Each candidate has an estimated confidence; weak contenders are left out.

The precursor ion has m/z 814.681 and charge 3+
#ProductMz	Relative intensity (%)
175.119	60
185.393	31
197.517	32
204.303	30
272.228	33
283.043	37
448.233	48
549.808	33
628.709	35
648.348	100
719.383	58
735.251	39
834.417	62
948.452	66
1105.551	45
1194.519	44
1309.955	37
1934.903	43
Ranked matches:
#1 GQWGTVC[Carbamidomethyl]GESWDMNDATVLC[Carbamidomethyl]R [good]
PTMs: carbamidomethylation on C7 and carbamidomethylation on C20
Molecular formula: C101H152N30O35S3
Theoretical neutral mass: 2441.0199 Da
Share of listed intensity explained: 53%
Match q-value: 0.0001
Stretches of unproven order: G1-W11, D12-M13, T17-V18, L19-C20
Assignments:
175.119  y1
448.233  y3
648.348  y5
719.383  y6
834.417  y7
948.452  y8
1194.519  y10

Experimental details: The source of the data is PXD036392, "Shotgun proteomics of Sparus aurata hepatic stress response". Organism of origin: Sparus aurata. Sample conditions: material: liver; trial: net handling; time: 45 days. For digestion, trypsin was used. The mass spectrometer was Q Exactive.